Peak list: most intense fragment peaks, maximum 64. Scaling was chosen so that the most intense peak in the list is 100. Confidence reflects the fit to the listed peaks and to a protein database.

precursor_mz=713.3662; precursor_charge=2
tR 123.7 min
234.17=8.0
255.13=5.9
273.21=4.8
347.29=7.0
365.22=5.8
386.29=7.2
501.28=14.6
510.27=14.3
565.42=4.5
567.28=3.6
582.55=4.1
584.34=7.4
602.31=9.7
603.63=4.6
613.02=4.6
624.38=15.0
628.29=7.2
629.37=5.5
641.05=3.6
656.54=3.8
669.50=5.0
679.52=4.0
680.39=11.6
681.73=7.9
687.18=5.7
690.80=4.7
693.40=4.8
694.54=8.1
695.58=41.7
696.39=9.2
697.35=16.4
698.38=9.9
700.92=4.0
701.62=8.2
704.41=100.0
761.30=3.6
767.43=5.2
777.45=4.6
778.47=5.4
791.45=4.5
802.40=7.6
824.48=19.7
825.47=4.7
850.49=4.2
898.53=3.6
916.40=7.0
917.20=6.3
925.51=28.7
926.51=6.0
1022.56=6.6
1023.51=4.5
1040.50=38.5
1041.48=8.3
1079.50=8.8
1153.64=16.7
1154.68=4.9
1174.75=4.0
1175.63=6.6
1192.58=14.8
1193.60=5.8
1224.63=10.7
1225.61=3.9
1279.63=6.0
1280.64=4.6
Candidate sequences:
- (cam)-GSALDTLSNYLSK (0.85)
Mods: carbamidomethylation on the N-terminus | Chemical formula: C61H100N16O23 | Calculated mass: 1424.7147 Da | Precursor error: +2.2 ppm | Explained intensity: 69% | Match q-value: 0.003 | Source protein: Saccharopine dehydrogenase (NAD(+), L-glutamate-forming) (A0A8W8LL21) | Residues: 860-872 | Taxon: Magallana gigas | Measured neutral mass: 1424.718 Da | Stretches of unproven order: L7-S8
Peak identities:
  234.17 y2+ +SK
  347.29 y3+ +L
  510.27 y4+ +Y
  624.38 y5+ +N
  824.48 y7+ +LS
  925.51 y8+ +T
  1040.50 y9+ +D
  1153.64 y10+ +L
  1224.63 y11+ +A
  613.02 y11++
  656.54 y12++ +S
  273.21 b3+ +(cam)-GSA
  386.29 b4+ +L
  501.28 b5+ +D
  602.31 b6+ +T
  802.40 b8+ +LS
  916.40 b9+ +N
  1079.50 b10+ +Y
  1192.58 b11+ +L
  1279.63 b12+ +S
  693.40 y6-H2O+
  1022.56 y9-H2O+
  255.13 b3-H2O+
  584.34 b6-H2O+
  697.35 b7-H2O+
  898.53 b9-H2O+
  1175.63 b11-NH3+
  704.41 p-H2O++
  825.47 y7+ isotope
  926.51 y8+ isotope
  1041.48 y9+ isotope
  1154.68 y10+ isotope
  1193.60 b11+ isotope
  1225.61 y11+ isotope
  1280.64 b12+ isotope

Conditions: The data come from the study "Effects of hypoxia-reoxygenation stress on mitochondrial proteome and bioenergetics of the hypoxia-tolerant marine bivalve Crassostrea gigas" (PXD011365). Sample source (organism): Magallana gigas. Conditions of this sample: material: gill mitochondria; extract: phosphoprotein-enriched mitochondrial proteins. Digest: trypsin. Peptide fragmentation: CID. Fragment m/z values are accurate only to about 0.5.